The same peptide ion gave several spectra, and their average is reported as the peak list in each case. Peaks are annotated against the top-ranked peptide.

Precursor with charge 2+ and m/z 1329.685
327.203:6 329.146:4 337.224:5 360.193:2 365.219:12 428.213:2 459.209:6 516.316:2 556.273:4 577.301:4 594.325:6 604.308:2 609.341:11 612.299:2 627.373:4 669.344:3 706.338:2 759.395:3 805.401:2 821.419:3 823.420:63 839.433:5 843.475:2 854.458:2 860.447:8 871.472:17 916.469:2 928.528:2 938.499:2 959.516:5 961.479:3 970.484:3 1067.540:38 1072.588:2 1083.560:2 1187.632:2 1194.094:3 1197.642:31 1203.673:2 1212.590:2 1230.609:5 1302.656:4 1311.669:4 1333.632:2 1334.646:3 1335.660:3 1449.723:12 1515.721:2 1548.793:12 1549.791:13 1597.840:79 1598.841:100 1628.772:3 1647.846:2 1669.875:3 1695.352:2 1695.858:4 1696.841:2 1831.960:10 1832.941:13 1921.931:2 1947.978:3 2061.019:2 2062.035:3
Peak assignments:
y4 516.32
y6 +NE 759.40
y7 +T 860.45
y8 +V 959.52
y9 +I 1072.59
y10 +D 1187.63
y11 +D 1302.66
y12 +F 1449.72
y13 +V 1548.79
y14 +V 1647.85
y16 +PS 1831.96
y16(2+) 916.47
y18 +ND 2061.02
y13 isotope 1549.79
y16 isotope 1832.94
y18 isotope 2062.04
Call: IR(cit)N(deam)IVNDPSVVFDDIVTNEQIQK [unlikely]; else IRN(deam)IVN(deam)DPSVVFDDIVTNEQIQK [unlikely]; else IR(cit)NIVN(deam)DPSVVFDDIVTNEQIQK [unlikely]
Protein's organism: Escherichia coli

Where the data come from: Source species: Escherichia coli. The fragmentation method was HCD.